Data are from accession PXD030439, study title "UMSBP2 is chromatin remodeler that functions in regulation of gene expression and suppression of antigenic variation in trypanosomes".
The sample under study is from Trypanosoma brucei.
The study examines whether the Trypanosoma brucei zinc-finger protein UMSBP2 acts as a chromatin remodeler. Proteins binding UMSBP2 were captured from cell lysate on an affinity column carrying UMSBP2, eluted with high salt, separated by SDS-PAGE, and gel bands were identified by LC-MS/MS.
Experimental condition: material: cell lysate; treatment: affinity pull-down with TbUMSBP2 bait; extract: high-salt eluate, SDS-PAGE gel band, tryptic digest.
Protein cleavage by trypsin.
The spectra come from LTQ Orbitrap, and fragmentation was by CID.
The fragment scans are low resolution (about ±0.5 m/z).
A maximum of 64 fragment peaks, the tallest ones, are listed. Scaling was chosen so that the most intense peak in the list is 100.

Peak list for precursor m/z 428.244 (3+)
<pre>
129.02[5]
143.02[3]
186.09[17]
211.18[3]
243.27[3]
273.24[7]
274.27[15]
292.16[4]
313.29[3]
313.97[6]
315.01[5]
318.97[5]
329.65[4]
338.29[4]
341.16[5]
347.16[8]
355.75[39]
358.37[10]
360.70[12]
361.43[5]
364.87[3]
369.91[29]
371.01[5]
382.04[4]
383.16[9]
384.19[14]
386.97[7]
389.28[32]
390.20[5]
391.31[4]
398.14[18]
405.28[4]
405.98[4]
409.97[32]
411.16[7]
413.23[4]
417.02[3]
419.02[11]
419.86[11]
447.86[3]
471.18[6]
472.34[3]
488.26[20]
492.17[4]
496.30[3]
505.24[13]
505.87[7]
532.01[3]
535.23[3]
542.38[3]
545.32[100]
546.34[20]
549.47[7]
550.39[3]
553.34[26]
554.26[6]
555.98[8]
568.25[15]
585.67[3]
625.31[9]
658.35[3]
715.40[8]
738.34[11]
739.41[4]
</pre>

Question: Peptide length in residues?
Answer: Its length is 13 residues.

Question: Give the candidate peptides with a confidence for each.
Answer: GKDGPLGIGVDVR
ID confidence: high, 99%

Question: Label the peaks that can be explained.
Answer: b2 (186.09), y2 (274.27), b7^2 (313.29), y6^2 (329.65), b4-17 (341.16), y7^2 (358.37), b8-18^2 (360.70), b8^2 (369.91), y3 (389.28), y3 M+1 (390.20), b9^2 (398.14), b10^2 (447.86), y4 (488.26), b11^2 (505.24), y5 (545.32), y5 M+1 (546.34), b6 (568.25), b7 (625.31), y6 (658.35), y7 (715.40), b8 (738.34), b8 M+1 (739.41)